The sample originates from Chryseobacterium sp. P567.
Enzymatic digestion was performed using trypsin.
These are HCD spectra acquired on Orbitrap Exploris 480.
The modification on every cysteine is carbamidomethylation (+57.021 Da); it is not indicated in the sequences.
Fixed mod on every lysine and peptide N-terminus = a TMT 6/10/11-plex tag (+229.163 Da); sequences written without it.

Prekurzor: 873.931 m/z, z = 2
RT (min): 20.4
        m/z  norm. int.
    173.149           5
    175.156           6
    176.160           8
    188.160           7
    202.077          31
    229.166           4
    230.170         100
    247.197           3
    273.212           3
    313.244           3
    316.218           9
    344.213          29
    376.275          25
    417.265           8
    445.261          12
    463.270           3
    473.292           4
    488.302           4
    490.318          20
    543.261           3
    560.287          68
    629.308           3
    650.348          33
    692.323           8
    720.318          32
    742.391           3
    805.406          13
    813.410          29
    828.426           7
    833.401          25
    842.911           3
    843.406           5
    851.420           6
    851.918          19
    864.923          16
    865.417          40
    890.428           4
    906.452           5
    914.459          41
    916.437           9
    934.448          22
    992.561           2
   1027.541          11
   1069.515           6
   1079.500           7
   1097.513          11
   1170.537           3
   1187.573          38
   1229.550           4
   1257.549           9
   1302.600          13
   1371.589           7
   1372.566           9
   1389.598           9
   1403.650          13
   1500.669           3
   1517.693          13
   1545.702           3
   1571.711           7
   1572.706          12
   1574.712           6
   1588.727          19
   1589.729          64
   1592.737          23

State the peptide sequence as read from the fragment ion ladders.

The precursor, m/z 873.931 with charge state 2+, has neutral mass 1745.847 Da.

With water plus a proton (19.018) as the starting point, the y ladder from the C-terminus reads:
y1 376.275: +357.257 = K(+229.16)
y2 490.318: +114.043 = N
y3 650.348: +160.030 = C(+57.02)
y4 813.410: +163.062 = Y
y5 914.459: +101.049 = T
y6 1027.541: +113.082 = L/I
y7 1187.573: +160.032 = C(+57.02)
y8 1302.600: +115.027 = D
y9 1403.650: +101.050 = T
Subtract the last y ion from the whole peptide (MH+): 343.20 = N with the terminal +229.16

Reading from the N-terminal end, the b series starts at a proton (1.007):
b1 344.213: +343.206 = N with the terminal +229.16
b2 445.261: +101.048 = T
b3 560.287: +115.026 = D
b4 720.318: +160.031 = C(+57.02)
b5 833.401: +113.083 = L/I
b6 934.448: +101.047 = T
b7 1097.513: +163.065 = Y
b8 1257.549: +160.036 = C(+57.02)
b9 1371.589: +114.040 = N
The last b ion falls 357.26 short of MH+ minus water, which corresponds to K(+229.16)

The match is NTDCITYCNK (calculated mass 1745.848 Da). Note that the steps do not separate L from I.

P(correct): 0.99
What each peak is: {"376.275": "y1", "490.318": "y2", "650.348": "y3", "813.410": "y4", "914.459": "y5", "1027.541": "y6", "1187.573": "y7", "1302.600": "y8", "1403.650": "y9", "344.213": "b1", "445.261": "b2", "560.287": "b3", "720.318": "b4", "833.401": "b5", "934.448": "b6", "1097.513": "b7", "1257.549": "b8", "1371.589": "b9", "473.292": "y2-NH3", "1170.537": "y7-NH3", "543.261": "b3-NH3", "916.437": "b6-H2O", "1079.500": "b7-H2O", "316.218": "a1", "417.265": "a2", "692.323": "a4", "805.406": "a5", "906.452": "a6", "1069.515": "a7", "1229.550": "a8", "864.923": "parent-H2O++", "865.417": "parent-NH3++", "230.170": "intact tag"}